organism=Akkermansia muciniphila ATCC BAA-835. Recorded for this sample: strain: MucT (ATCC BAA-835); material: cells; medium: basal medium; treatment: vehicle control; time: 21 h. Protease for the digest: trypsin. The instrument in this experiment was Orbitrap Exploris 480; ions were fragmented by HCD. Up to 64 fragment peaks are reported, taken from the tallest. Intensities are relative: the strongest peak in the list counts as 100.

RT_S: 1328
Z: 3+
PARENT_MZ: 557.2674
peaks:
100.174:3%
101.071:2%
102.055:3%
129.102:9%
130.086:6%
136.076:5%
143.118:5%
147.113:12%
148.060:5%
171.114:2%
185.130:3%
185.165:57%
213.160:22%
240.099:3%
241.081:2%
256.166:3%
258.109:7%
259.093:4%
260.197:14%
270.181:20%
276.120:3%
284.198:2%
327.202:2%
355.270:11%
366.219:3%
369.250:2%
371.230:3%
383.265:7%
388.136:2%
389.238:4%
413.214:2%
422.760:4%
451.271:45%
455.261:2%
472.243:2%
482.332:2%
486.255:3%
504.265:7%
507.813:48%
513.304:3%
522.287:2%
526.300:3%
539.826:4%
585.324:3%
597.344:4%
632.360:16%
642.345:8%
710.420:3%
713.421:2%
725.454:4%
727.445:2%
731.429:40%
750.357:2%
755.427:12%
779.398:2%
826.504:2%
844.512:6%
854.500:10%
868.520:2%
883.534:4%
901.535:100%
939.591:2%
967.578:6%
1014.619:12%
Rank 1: NDDRLYNEQEFVK (prob. 90%)
Modified residues: none
Calculated monoisotopic mass: 1668.7744 Da
Share of listed intensity explained: 7%
Cleavages seen: 3 of 12
Neutral mass: 1668.780 Da
Stretches of unproven order: N1-N7, E8-Q9, E10-V12
Assigned peaks:
101.071 → immonium Q
102.055 → immonium E
129.102 → y1-H2O
130.086 → y1-NH3
136.076 → immonium Y
147.113 → y1
522.287 → y4
779.398 → y6
Apparently also in the isolation window: VLGIVKDELK/2 at m/z 557.35, with b2 213.160, y2 260.197, b3 270.181, b4 383.265, y3 389.238, b5 482.332, y4 504.265, y5 632.360, b7 725.454, y6 731.429, y7 844.512, b8 854.500, y8 901.535, b9 967.578, y9 1014.619